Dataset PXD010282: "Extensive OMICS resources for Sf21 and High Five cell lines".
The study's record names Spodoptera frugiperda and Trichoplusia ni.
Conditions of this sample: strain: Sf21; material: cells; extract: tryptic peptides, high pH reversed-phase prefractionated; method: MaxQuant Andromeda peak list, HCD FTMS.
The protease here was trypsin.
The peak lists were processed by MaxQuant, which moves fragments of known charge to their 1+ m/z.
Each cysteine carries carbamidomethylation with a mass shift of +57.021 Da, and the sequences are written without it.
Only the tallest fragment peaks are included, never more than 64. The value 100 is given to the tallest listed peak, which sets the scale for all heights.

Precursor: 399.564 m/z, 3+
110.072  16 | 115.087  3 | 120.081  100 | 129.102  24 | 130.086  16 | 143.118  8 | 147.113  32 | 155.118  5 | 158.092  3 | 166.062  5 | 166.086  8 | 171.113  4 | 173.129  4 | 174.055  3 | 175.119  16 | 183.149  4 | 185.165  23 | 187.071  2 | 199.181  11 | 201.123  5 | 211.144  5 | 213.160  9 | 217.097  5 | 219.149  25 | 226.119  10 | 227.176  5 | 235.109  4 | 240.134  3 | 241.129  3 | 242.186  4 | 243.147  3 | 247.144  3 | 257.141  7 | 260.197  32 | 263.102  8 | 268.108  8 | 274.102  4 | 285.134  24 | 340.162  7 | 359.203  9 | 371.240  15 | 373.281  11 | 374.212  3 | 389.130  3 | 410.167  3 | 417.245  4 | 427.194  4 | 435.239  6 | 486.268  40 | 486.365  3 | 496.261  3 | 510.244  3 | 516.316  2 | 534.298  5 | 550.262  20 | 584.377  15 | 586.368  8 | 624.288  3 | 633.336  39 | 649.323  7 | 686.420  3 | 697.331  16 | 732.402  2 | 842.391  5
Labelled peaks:
147.113,y1
260.197,y2
373.281,y3
486.365,y4
285.134,b2
510.244,b4
624.288,b5
129.102,y1-H2O
130.086,y1-NH3
242.186,y2-H2O
257.141,a2
340.162,int. PQN
427.194,int. PQNS
110.072,Imm-H
120.081,Imm-F
Possible identities: {"FHPQNSLILK": "99%"}
Monoisotopic mass: 1195.6713 Da | Explained intensity: 41% | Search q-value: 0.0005 | Measured neutral mass: 1195.670 Da | Order not shown by the fragments: F1-H2, P3-Q4